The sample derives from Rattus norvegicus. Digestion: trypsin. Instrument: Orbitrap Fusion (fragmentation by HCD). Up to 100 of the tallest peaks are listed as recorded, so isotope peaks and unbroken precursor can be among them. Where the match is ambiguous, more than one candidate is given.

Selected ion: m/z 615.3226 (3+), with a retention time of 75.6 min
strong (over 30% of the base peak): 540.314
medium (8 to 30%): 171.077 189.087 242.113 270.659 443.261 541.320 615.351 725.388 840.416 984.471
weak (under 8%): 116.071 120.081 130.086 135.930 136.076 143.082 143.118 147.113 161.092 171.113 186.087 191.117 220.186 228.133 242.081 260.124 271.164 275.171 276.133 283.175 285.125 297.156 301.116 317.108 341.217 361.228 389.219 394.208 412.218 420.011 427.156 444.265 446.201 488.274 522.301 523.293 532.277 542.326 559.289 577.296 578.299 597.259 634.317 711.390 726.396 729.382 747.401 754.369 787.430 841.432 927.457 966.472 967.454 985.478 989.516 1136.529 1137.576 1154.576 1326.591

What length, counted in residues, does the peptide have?
A total of 19 residues.

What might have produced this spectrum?
STAFGLLGLGSDGQPPAQK - 0.99

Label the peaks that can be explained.
147.113: y1, 275.171: y2, 443.261: y4, 540.314: y5, 270.659: y5(2+), 725.388: y7, 840.416: y8, 927.457: y9, 984.471: y10, 1154.576: y12, 189.087: b2, 260.124: b3, 577.296: b6, 747.401: b8, 130.086: y1-NH3, 523.293: y5-NH3, 966.472: y10-H2O, 967.454: y10-NH3, 171.077: b2-H2O, 242.113: b3-H2O, 446.201: b5-H2O, 559.289: b6-H2O, 729.382: b8-H2O, 161.092: a2, 143.118: internal-GL-CO, 171.113: internal-GL, 186.087: internal-GQ, 228.133: internal-GLG, 276.133: internal-AFG, 297.156: internal-PAQ, 301.116: internal-DGQ, 317.108: internal-GSDG, 341.217: internal-GLLG, 389.219: internal-AFGL, 394.208: internal-QPPA, 120.081: Imm-F, 271.164: y5(2+) iso1, 444.265: y4 iso1, 541.320: y5 iso1, 542.326: y5 iso2, 578.299: b6 iso1, 726.396: y7 iso1, 985.478: y10 iso1